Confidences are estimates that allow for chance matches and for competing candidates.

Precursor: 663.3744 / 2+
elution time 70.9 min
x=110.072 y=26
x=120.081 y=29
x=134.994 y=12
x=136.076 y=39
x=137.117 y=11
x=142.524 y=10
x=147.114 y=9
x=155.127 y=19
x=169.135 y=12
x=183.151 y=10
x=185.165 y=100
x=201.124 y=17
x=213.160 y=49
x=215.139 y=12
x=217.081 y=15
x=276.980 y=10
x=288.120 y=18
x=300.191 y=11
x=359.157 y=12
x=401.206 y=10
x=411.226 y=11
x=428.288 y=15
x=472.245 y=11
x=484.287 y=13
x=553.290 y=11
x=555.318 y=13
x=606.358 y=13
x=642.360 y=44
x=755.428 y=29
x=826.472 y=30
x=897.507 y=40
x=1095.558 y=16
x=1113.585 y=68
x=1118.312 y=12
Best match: VLSEAAISASLEK[+8.0142] - confident
Mods: a heavy SILAC label on K13
Explained intensity: 70%
Protein match: Fatty acid CoA ligase Acsl3 (ACSL3, O95573)
Residues: 661-673
Neutral mass: 1324.734 Da
Order not shown by the fragments: V1-L2, S10-E12
Matched peaks: 137.117 (y1-H2O), 155.127 (y1), 185.165 (a2), 201.124 (internal-LS), 213.160 (b2), 217.081 (internal-SE), 288.120 (internal-SEA), 300.191 (b3), 359.157 (internal-SEAA), 411.226 (b4-H2O), 484.287 (y4), 553.290 (b6-H2O), 555.318 (y5), 642.360 (y6), 755.428 (y7), 826.472 (y8), 897.507 (y9), 1095.558 (y11-H2O), 1113.585 (y11)

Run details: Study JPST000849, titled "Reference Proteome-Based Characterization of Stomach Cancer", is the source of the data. The sample originates from Homo sapiens. Experimental condition: strain: SNU-1; material: cells; health: stomach cancer; fraction: fraction 7. Peptides were produced with trypsin as the protease. Fragment spectra were generated by HCD and measured on Q Exactive.